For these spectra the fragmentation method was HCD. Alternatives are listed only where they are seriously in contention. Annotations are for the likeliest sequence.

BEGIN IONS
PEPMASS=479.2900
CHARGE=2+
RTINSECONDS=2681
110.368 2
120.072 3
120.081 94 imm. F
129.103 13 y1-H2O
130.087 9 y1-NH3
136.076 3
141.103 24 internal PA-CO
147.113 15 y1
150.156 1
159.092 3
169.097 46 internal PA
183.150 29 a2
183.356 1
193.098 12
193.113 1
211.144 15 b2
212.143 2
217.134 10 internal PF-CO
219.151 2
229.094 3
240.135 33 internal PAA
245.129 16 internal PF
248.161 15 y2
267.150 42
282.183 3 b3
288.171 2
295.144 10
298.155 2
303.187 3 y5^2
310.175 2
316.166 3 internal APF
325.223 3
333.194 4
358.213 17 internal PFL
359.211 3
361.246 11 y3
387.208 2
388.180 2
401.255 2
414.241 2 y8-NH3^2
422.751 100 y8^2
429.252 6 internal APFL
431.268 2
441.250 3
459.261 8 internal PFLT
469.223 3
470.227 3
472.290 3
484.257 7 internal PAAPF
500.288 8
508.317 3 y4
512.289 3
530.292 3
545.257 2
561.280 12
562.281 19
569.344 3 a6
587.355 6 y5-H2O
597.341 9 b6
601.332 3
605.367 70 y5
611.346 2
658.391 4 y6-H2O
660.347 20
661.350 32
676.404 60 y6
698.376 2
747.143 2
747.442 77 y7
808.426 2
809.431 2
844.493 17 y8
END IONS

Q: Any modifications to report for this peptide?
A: No.

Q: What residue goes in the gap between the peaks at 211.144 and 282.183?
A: The separation is 71.039, consistent with alanine (A) at residue mass 71.037.

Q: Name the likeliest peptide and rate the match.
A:
1) LPAAPFLTK (confidence 90%)

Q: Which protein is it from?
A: Ataxin-1 (ATXN1, P54253), residues 752 to 760.

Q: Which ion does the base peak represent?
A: The peak at m/z 422.751 comes from y8^2, that is, the last 8 residues (PAAPFLTK), charge 2+.

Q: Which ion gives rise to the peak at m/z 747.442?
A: It is y7 at m/z 747.442: the last 7 residues (AAPFLTK), charge 1+.

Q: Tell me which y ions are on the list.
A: y1, y2, y3, y4, y5, y6, y7 and y8.